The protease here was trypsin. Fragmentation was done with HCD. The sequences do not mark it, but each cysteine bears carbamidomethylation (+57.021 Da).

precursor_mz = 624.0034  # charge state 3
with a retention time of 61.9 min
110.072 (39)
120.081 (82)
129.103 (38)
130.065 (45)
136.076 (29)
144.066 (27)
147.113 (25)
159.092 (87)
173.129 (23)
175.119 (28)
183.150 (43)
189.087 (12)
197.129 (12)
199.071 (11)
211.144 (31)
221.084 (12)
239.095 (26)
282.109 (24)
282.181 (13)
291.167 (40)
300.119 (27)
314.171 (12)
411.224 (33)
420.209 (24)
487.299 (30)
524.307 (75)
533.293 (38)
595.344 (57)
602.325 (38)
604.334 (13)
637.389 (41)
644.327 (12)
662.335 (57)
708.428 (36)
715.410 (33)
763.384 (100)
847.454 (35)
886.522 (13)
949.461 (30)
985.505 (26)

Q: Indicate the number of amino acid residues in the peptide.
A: The peptide has 17 residues.

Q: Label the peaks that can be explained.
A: 147.113 (y1), 291.167 (y3), 420.209 (y4), 533.293 (y5), 662.335 (y6), 763.384 (y7), 949.461 (y8), 211.144 (b2), 524.307 (b5), 637.389 (b6), 708.428 (b7), 129.103 (y1-18), 644.327 (y6-18), 183.150 (a2), 282.181 (int PIA), 314.171 (int IAE), 411.224 (int PIAE), 595.344 (int PIAEIA), 159.092 (imm(W))

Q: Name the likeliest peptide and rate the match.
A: IPIAEIAVNWTEIEGSK
Confidence: almost certain
Other candidates: none close

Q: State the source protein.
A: Dolichyl-phosphate beta-glucosyltransferase (ALG5, Q9Y673, Homo sapiens), residues 273 to 289.

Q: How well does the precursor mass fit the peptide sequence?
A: Expected m/z 624.0034; deviation 0.0 ppm.

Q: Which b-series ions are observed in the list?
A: b2, b5, b6 and b7.